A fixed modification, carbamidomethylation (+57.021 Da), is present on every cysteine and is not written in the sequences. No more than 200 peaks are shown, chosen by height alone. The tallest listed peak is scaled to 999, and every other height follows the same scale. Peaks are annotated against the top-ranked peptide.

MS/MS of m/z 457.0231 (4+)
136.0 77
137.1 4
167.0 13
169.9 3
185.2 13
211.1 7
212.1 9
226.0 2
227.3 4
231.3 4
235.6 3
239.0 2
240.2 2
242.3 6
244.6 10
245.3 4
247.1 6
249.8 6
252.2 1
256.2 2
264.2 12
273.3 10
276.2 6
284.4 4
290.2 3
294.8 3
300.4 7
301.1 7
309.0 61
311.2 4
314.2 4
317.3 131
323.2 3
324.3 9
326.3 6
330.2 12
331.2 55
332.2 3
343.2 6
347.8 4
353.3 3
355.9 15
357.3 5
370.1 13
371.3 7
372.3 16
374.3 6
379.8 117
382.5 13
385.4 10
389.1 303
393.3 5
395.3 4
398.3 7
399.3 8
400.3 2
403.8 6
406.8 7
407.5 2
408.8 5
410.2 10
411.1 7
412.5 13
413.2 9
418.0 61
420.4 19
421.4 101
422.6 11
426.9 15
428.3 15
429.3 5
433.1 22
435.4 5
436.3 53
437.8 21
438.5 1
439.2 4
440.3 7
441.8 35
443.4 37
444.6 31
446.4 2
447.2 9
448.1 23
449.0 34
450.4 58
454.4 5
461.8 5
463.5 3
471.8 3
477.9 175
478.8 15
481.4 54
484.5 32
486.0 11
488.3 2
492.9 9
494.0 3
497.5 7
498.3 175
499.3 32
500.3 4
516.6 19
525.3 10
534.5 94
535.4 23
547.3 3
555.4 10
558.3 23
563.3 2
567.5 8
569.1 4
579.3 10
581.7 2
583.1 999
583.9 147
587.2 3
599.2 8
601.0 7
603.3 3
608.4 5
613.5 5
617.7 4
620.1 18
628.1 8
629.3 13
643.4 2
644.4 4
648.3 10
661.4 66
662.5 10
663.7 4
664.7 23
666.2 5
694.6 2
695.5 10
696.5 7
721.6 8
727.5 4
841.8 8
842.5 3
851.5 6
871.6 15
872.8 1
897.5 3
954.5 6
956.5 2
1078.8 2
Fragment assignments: y7++ (421.4) | y8++ +I (477.9) | y9++ +L (534.5) | y10++ +P (583.1) | y10+++ (389.1) | y11++ +Y (664.7) | y11+++ (443.4) | b4 (498.3) | b5 +Y (661.4) | b5++ (331.2) | b6++ +P (379.8) | b7++ +L (436.3) | b4-NH3 (481.4) | immonium Y (136.0) | b4 13C (499.3) | b5 13C (662.5)
Ranking:
#1 KLQQYPLIFLHPTVK | almost certain, 99%
Mods: none
Chemical formula: C89H141N21O20
Theoretical neutral mass: 1824.0662 Da
Mass error: -1.6 ppm
Backbone bonds with an ion: 5 of 14
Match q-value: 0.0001
Protein's organism: Trypanosoma brucei
Precursor neutral mass: 1824.063 Da
Order not shown by the fragments: K1-Q4, F9-K15

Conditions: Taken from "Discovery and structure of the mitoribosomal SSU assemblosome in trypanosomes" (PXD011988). This sample is of Trypanosoma brucei brucei TREU927 origin. Sample details: strain: TREU927; material: affinity-purified mitoribosomal small subunit assembly intermediate. The peptides result from digestion with trypsin. For these measurements the instrument was LTQ Orbitrap Elite. Fragment m/z values are accurate only to about 0.5.